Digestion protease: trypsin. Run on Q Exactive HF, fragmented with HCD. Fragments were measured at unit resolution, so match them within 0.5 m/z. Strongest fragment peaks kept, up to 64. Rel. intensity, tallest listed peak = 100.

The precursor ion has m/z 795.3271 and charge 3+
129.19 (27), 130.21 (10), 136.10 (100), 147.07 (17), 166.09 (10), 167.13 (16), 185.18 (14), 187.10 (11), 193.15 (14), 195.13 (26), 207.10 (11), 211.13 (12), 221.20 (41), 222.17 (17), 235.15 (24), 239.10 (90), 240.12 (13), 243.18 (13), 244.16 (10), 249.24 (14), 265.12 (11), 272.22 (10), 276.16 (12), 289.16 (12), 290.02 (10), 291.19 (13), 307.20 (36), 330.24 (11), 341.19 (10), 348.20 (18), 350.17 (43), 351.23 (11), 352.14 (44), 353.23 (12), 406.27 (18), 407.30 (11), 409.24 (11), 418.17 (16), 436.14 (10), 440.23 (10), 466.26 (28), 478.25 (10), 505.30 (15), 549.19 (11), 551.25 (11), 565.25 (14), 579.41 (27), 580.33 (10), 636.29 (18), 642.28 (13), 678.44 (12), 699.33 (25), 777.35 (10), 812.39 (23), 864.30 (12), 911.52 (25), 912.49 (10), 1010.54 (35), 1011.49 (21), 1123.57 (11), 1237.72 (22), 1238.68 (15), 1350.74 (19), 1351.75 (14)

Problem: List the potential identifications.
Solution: YGEYIC(+57.02)DKTDEDVC(+57.02)SLEC(+57.02)K (secure, 99%)

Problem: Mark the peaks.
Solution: 136.10 [immonium Y], 350.17 [b3], 221.20 [b2], 307.20 [y2], 1010.54 [y8], 129.19 [y1-H2O], 636.29 [y5], 147.07 [y1], 418.17 [y3-H2O], 193.15 [a2], 678.44 [y11^2], 289.16 [y2-H2O], 351.23 [b3 M+1], 549.19 [y4], 436.14 [y3]

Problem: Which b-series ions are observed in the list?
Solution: b2 and b3.

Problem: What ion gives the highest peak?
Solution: m/z 136.10, ion immonium Y, the immonium ion of tyrosine.